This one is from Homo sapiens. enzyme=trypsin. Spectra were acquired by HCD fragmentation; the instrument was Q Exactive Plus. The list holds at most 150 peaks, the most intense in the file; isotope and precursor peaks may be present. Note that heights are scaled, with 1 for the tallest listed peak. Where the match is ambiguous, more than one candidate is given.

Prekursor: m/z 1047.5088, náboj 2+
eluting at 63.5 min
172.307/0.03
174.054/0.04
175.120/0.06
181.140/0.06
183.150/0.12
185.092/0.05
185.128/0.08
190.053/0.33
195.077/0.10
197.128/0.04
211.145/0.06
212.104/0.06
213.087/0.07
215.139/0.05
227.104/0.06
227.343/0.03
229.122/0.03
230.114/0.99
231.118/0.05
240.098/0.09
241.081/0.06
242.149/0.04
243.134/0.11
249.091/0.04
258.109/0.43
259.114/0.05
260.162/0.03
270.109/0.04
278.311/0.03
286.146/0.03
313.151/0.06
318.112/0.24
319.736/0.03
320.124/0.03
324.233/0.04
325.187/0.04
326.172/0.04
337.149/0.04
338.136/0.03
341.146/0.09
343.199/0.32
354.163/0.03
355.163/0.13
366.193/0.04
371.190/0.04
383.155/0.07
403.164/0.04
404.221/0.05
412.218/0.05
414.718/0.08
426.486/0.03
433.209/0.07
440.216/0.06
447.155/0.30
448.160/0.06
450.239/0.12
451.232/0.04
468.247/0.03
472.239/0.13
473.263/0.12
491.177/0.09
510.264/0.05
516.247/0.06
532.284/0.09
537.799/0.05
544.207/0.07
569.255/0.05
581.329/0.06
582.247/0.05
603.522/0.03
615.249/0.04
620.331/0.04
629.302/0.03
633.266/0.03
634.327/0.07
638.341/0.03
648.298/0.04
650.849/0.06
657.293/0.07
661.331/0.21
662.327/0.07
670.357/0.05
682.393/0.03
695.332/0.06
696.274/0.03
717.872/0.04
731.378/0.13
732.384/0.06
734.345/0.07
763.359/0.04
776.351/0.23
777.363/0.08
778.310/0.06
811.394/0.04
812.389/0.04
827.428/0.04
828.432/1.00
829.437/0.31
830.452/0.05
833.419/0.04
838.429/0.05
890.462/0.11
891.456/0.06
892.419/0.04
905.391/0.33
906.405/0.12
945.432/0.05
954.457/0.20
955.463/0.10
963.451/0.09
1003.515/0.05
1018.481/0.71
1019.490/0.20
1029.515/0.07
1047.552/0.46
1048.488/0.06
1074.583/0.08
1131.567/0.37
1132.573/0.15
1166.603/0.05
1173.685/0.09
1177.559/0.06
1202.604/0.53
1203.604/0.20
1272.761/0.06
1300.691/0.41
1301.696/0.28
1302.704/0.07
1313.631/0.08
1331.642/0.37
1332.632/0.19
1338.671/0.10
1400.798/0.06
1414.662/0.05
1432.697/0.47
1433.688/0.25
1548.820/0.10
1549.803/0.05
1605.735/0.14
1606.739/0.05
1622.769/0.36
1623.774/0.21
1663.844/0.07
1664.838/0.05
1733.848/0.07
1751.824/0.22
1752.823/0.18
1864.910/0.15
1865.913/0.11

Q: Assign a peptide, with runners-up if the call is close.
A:
#1 TQLEW[Trp->Kynurenin]TEAILEDEQTQR | 90%

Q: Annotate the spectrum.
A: y1 at 175.120 | y3 at 404.221 | y4 at 532.284 | y5 at 661.331 | y6 at 776.351 | y7 at 905.391 | y8 at 1018.481 | y9 at 1131.567 | y10 at 1202.604 | y11 at 1331.642 | y12 at 1432.697 | y13 at 1622.769 | y14 at 1751.824 | y15 at 1864.910 | b2 at 230.114 | b3 at 343.199 | b4 at 472.239 | b6 at 763.359 | b7 at 892.419 | b8 at 963.451 | y11-H2O at 1313.631 | y12-H2O at 1414.662 | y13-NH3 at 1605.735 | b2-H2O at 212.104 | b2-NH3 at 213.087 | b3-H2O at 325.187 | b3-NH3 at 326.172 | b8-H2O at 945.432 | int. AI at 185.128 | int. LE-CO at 215.139 | int. EQ-H2O at 240.098 | int. QL at 242.149 | int. LE at 243.134 | int. EQ at 258.109 | int. EW[Trp->Kynurenin] at 320.124 | int. QLE at 371.190 | int. LEW[Trp->Kynurenin] at 433.209 | b2 M+1 at 231.118 | int. EQ M+1 at 259.114 | y8 M+1 at 1019.490 | y9 M+1 at 1132.573 | y10 M+1 at 1203.604 | y12 M+1 at 1433.688 | y13-NH3 M+1 at 1606.739 | y13 M+1 at 1623.774 | y14 M+1 at 1752.823 | y15 M+1 at 1865.913